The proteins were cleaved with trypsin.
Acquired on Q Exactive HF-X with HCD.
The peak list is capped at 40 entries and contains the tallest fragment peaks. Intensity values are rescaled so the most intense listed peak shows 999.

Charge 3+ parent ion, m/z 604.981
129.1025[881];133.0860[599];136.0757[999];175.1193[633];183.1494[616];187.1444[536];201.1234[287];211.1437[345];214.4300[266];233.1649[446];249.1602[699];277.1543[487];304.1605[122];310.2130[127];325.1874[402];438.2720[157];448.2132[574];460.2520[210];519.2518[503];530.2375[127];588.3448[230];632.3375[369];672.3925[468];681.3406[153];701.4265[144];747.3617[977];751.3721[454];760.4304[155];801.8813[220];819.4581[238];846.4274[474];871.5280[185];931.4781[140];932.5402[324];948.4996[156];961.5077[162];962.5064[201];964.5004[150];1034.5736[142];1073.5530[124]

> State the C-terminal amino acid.
That is arginine (R).

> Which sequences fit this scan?
GLQCGAPLNLVDLAGSER [very high]

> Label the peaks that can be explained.
175.1193 y1; 304.1605 y2; 325.1874 int. PLN; 438.2720 int. PLNL; 448.2132 y4; 519.2518 y5; 530.2375 b6; 632.3375 y6; 747.3617 y7; 846.4274 y8; 1073.5530 y10